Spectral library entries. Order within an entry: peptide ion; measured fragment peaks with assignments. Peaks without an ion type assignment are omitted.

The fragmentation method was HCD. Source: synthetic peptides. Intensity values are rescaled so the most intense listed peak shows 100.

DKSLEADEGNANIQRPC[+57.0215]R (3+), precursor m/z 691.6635
112.09 ... 7 Imm-R-NH3
173.13 ... 37 int SL-CO
175.12 ... 25 y1
201.12 ... 18 int SL
215.14 ... 7 int LE-CO
226.12 ... 58 b2-H2O
243.13 ... 9 int LE
244.13 ... 37 b2
245.08 ... 8 int DE
313.15 ... 18 b3-H2O
330.16 ... 10 int SLE
331.16 ... 21 b3
415.18 ... 14 y3-NH3
432.20 ... 50 y3
507.77 ... 8 y8^2
571.28 ... 16 y4-NH3
593.30 ... 39 y10^2
648.81 ... 12 y11-H2O^2
649.31 ... 14 y11-NH3^2
657.82 ... 100 y11^2
699.34 ... 24 y5-NH3
715.33 ... 25 y12^2
750.85 ... 52 y13^2
806.37 ... 15 y14-H2O^2
812.42 ... 12 y6-NH3
815.37 ... 44 y14^2
871.91 ... 33 y15^2
906.43 ... 11 y16-H2O^2
915.43 ... 62 y16^2
926.47 ... 17 y7-NH3
1168.56 ... 9 y10-NH3
Match confidence: 0.99

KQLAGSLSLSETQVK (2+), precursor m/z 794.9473
101.07 ... 10 Imm-Q
129.10 ... 100 y1-H2O
147.11 ... 23 y1
217.08 ... 13 int SE
230.11 ... 11 int TQ
239.15 ... 27 b2-H2O
240.13 ... 34 b2-NH3
242.15 ... 13 int QL
246.18 ... 19 y2
257.16 ... 26 b2
352.23 ... 13 b3-H2O
370.25 ... 17 b3
374.24 ... 10 y3
441.29 ... 21 b4
475.29 ... 29 y4
691.36 ... 32 y6
698.42 ... 10 b7
721.89 ... 12 b14^2
804.44 ... 18 y7
891.48 ... 36 y8
898.53 ... 15 b9
1004.55 ... 17 y9
1091.59 ... 19 y10
1148.61 ... 52 y11
1219.65 ... 53 y12
1332.74 ... 61 y13
1443.77 ... 11 y14-NH3
1460.80 ... 11 y14
Match confidence: 0.99

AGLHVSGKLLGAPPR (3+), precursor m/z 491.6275
110.07 ... 21 Imm-H
175.12 ... 10 y1
186.12 ... 5 int GK
209.14 ... 9 int HV-CO
237.13 ... 10 int HV
251.15 ... 4 int LH
255.14 ... 5 y2-NH3
272.17 ... 5 y2
351.21 ... 17 y3-H2O
352.20 ... 27 y3-NH3
369.22 ... 27 y3
379.21 ... 22 b4
386.24 ... 4 int SGKL
423.25 ... 7 b9-H2O^2
432.26 ... 6 b9^2
440.26 ... 12 y4
450.28 ... 10 a5
478.28 ... 17 b5
497.28 ... 100 y5
565.31 ... 6 b6
610.37 ... 46 y6
622.33 ... 7 b7
723.45 ... 11 y7
750.43 ... 9 b8
845.50 ... 4 b9-H2O
995.60 ... 5 y10
Match confidence: 0.99

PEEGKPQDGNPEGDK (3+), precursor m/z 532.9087
129.10 ... 100 y1-H2O
130.09 ... 15 y1-NH3
147.11 ... 19 y1
186.12 ... 49 int GK
199.11 ... 58 a2
226.12 ... 15 int PQ
227.10 ... 36 b2
262.14 ... 8 y2
284.12 ... 7 int PEG
319.16 ... 32 y3
341.15 ... 7 int PQD
356.15 ... 11 b3
399.15 ... 16 int PEGD
430.19 ... 8 y4-H2O
512.21 ... 14 int PQDGN
526.74 ... 8 b10^2
527.24 ... 10 b10^2+i
528.73 ... 18 y10^2
541.26 ... 9 b5
545.26 ... 44 y5
676.81 ... 5 y13-H2O^2
716.32 ... 34 y7
741.83 ... 6 y14-NH3^2
750.33 ... 6 y14^2
750.84 ... 6 y14^2+i
831.35 ... 41 y8
942.38 ... 8 y9-NH3
959.41 ... 6 y9
1056.46 ... 57 y10
Match confidence: 0.99